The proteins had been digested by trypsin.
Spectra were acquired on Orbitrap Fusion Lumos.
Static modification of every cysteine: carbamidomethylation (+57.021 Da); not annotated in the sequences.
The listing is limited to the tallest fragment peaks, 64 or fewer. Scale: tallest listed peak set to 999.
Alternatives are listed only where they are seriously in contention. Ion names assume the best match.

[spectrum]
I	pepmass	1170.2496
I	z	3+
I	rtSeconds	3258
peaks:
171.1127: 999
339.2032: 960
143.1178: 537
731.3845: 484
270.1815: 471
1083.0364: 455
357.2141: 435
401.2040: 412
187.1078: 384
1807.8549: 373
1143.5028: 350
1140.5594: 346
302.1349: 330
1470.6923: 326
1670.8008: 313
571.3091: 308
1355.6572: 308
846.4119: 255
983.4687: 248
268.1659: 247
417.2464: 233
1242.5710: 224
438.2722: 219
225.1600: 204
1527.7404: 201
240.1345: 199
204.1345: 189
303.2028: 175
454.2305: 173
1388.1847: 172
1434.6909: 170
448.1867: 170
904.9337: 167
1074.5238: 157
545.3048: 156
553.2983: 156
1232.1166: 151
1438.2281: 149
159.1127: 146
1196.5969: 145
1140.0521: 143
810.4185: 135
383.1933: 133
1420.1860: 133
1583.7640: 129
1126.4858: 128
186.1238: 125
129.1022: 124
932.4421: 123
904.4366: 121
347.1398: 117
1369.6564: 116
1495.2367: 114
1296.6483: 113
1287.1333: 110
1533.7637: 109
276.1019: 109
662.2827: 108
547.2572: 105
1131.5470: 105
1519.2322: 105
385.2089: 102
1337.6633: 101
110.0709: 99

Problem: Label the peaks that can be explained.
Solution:
m/z 204.1345: y2 +GK
m/z 303.2028: y3 +V
m/z 417.2464: y4 +N
m/z 545.3048: y5 +Q
m/z 731.3845: y6 +W
m/z 846.4119: y7 +D
m/z 983.4687: y8 +H
m/z 1143.5028: y9 +C
m/z 1242.5710: y10 +V
m/z 1355.6572: y11 +I
m/z 1470.6923: y12 +D
m/z 1583.7640: y13 +I
m/z 1670.8008: y14 +S
m/z 1807.8549: y15 +H
m/z 904.4366: y15^2+
m/z 1083.0364: y18^2+ +PFI
m/z 1140.0521: y19^2+ +N
m/z 1196.5969: y20^2+ +L
m/z 1232.1166: y21^2+ +A
m/z 1369.6564: y23^2+ +M(ox)Q
m/z 1420.1860: y24^2+ +T
m/z 171.1127: b2 +AV
m/z 270.1815: b3 +V
m/z 357.2141: b4 +S
m/z 571.3091: b6 +VD
m/z 129.1022: y1-H2O
m/z 186.1238: y2-H2O
m/z 187.1078: y2-NH3
m/z 1074.5238: y18-NH3^2+
m/z 1131.5470: y19-NH3^2+
m/z 1287.1333: y22-H2O^2+
m/z 1337.6633: y23-CH4SO^2+
m/z 1388.1847: y24-CH4SO^2+
m/z 339.2032: b4-H2O
m/z 438.2722: b5-H2O
m/z 553.2983: b6-H2O
m/z 143.1178: a2
m/z 276.1019: internal M(ox)Q
m/z 302.1349: internal SVD
m/z 347.1398: internal M(ox)QA
m/z 401.2040: internal VSVD
m/z 448.1867: internal TM(ox)QA
m/z 110.0709: Imm-H
m/z 904.9337: y15^2+ isotope
m/z 1140.5594: y19^2+ isotope

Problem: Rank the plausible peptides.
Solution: {"AVVSVDVTM(ox)QALNPFIHSIDIVCHDWQNVGK": 0.99}

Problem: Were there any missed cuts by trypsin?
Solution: No, none.

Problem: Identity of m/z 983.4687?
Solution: The ion observed at m/z 983.4687 is y8. It represents the last 8 residues (HDWQNVGK), charge 1+.

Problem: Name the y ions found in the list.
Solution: y2, y3, y4, y5, y6, y7, y8, y9, y10, y11, y12, y13, y14, y15, y18, y19, y20, y21, y23 and y24.

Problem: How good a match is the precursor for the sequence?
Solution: The calculated m/z is 1170.2499, so the error is -0.3 ppm.